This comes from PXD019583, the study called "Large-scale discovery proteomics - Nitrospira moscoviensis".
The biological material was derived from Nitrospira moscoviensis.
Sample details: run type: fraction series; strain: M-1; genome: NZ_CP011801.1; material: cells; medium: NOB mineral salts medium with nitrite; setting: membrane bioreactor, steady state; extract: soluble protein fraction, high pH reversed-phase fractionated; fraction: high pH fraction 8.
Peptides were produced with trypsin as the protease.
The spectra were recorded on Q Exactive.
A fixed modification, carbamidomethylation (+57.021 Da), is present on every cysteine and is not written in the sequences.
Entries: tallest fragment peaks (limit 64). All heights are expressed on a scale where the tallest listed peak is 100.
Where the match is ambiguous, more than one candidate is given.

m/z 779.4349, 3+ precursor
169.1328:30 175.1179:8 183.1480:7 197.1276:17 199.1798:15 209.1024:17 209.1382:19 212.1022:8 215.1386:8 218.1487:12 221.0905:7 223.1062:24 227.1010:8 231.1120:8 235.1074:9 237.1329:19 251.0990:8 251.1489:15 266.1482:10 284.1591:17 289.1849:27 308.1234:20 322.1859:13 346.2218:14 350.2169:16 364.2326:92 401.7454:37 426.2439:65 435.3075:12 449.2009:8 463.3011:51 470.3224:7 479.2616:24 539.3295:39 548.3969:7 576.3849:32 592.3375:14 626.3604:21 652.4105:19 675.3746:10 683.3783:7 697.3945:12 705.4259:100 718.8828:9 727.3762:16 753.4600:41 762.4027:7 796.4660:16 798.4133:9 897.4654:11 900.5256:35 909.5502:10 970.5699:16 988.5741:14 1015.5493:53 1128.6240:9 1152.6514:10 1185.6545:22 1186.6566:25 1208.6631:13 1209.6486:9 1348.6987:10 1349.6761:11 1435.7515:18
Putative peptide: LLHVLEPVSYGLDFTLLHAAK [99%]
Molecular formula: C111H174N26O29 | Theoretical neutral mass: 2335.2940 Da | Protein: Putative Universal stress protein (NITMOv2_3828, A0A0K2GHW2) | Species: Nitrospira moscoviensis | Observed mass: 2335.283 Da
Labelled peaks:
169.1328 30 int(PV-28)
175.1179 8 none
183.1480 7 none
197.1276 17 int(PV)
199.1798 15 a2
209.1024 17 int(HA)
209.1382 19 int(HV-28)
212.1022 8 none
215.1386 8 int(TL)
218.1487 12 y2
221.0905 7 int(YG)
223.1062 24 int(SY-28)
227.1010 8 int(EP)
231.1120 8 none
235.1074 9 none
237.1329 19 int(HV)
251.0990 8 int(SY)
251.1489 15 int(LH)
266.1482 10 int(PVS-18)
284.1591 17 int(PVS)
289.1849 27 y3
308.1234 20 int(SYG)
322.1859 13 int(LHA)
346.2218 14 b3-18
350.2169 16 int(LHV)
364.2326 92 b3
401.7454 37 b7^2
426.2439 65 y4
435.3075 12 a4
449.2009 8 int(YGLD)
463.3011 51 b4
470.3224 7 none
479.2616 24 int(HVLE)
539.3295 39 y5
548.3969 7 none
576.3849 32 b5
592.3375 14 none
626.3604 21 none
652.4105 19 y6
675.3746 10 none
683.3783 7 none
697.3945 12 none
705.4259 100 b6
718.8828 9 b13^2
727.3762 16 none
753.4600 41 y7
762.4027 7 none
796.4660 16 none
798.4133 9 none
897.4654 11 none
900.5256 35 y8
909.5502 10 none
970.5699 16 b9-18
988.5741 14 b9
1015.5493 53 y9
1128.6240 9 y10
1152.6514 10 none
1185.6545 22 y11
1186.6566 25 y11+i
1208.6631 13 b11
1209.6486 9 none
1348.6987 10 none
1349.6761 11 none
1435.7515 18 y13